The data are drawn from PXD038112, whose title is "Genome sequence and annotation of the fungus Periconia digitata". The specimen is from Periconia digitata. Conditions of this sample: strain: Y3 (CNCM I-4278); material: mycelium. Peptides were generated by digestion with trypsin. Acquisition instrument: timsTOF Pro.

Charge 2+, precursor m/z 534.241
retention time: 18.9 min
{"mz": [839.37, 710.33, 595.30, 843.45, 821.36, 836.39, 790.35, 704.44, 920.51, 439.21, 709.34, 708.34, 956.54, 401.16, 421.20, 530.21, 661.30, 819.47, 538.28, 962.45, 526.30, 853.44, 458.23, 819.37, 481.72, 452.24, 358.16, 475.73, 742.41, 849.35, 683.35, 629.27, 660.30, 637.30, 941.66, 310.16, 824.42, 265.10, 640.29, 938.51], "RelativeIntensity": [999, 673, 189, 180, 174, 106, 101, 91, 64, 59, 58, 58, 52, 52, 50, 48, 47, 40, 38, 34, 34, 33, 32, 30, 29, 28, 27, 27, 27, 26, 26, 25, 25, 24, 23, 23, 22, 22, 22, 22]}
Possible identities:
#1 DLEDGVEYK [confident, 99%]
Modifications: none
Molecular formula: C46H70N10O19
Explained intensity: 64%
Bond coverage: 5 of 8
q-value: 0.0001
From protein: Phosphomannomutase (PDIGIT_LOCUS14686, A0A9W4UU44)
Position in protein: 215-223
Organism: Periconia digitata
Observed mass: 1066.467 Da
Residues whose order the peaks leave open: D1-L2, E7-K9
Assigned peaks: 358.16 (b3), 401.16 (internal EDGV), 421.20 (y3-H2O), 439.21 (y3), 530.21 (b5), 538.28 (y4), 595.30 (y5), 629.27 (b6), 710.33 (y6), 821.36 (y7-H2O), 839.37 (y7)